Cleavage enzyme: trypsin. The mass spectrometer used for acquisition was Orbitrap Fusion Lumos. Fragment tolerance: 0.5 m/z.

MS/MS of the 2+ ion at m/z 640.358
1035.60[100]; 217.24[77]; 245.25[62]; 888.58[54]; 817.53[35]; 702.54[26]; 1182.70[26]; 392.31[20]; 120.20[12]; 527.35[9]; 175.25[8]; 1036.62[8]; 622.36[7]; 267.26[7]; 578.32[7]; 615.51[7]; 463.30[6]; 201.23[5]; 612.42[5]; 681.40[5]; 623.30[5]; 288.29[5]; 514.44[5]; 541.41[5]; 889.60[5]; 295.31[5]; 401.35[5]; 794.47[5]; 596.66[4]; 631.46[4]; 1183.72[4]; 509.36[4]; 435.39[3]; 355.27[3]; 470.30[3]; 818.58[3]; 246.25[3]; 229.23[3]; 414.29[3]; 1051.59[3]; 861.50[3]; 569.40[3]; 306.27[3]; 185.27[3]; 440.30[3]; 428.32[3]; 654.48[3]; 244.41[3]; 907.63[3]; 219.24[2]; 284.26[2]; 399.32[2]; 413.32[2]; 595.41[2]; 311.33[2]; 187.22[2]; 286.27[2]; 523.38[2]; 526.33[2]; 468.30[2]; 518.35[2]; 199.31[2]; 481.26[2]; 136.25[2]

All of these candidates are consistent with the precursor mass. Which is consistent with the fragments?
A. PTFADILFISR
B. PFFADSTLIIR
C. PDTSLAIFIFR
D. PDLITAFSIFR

Final answer: B, PFFADSTLIIR. Per candidate, the matched b and y ions number 4 for A, 15 for B, 6 for C and 3 for D.

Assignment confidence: 99%
Ion assignments: 175.25 -> y1; 288.29 -> y2; 401.35 -> y3; 514.44 -> y4; 615.51 -> y5; 702.54 -> y6; 817.53 -> y7; 888.58 -> y8; 1035.60 -> y9; 518.35 -> y9²⁺; 1182.70 -> y10; 245.25 -> b2; 392.31 -> b3; 463.30 -> b4; 578.32 -> b5; 861.50 -> b8-H2O; 217.24 -> a2; 435.39 -> a4; 631.46 -> parent-H2O²⁺; 120.20 -> immonium F; 818.58 -> y7 isotope; 889.60 -> y8 isotope; 1036.62 -> y9 isotope; 1183.72 -> y10 isotope